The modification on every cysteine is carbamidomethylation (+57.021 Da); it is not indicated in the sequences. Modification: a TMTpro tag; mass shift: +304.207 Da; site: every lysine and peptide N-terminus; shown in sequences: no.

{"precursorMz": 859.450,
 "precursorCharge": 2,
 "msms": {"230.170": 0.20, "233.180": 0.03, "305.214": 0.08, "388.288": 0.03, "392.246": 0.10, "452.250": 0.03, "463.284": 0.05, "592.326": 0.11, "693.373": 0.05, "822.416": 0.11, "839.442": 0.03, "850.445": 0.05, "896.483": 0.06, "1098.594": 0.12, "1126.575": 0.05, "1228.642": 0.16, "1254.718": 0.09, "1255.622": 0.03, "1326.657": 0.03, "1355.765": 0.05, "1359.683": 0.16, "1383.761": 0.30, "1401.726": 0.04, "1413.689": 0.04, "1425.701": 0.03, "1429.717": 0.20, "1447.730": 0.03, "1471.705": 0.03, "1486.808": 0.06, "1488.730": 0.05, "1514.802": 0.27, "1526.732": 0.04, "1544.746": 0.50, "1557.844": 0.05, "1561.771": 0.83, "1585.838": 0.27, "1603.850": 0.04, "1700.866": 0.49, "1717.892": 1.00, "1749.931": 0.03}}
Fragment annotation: 305.214 is whole tag, 392.246 is b1, 463.284 is b2, 592.326 is b3, 693.373 is b4, 822.416 is b5, 850.445 is precursor-18^2, 896.483 is y5, 1126.575 is y7, 1254.718 is b6, 1255.622 is y8, 1326.657 is y9, 1355.765 is a7, 1383.761 is b7, 1486.808 is a8, 1514.802 is b8, 1557.844 is a9, 1585.838 is b9, 1717.892 is precursor
Call: SAETEKEMAN
Confidence in the match: high
Close rivals: none found
Mods: only the fixed ones
Calculated monoisotopic mass: 1716.8849 Da
Matched intensity: 48%
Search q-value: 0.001
Source protein: Myosin heavy chain, cardiac muscle isoform isoform X3 (LOC103050634, A0A9F2QWV4)
Residues: 932-941
Observed mass: 1716.885 Da
Peptide ends: one end was not made by the enzyme
Residues whose order the peaks leave open: none

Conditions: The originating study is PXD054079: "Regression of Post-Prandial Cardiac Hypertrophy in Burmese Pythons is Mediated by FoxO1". organism=Python bivittatus. Digestion was done with trypsin. The mass spectrometer was Q Exactive HF-X. Note that fragments of known charge are reported as if singly charged.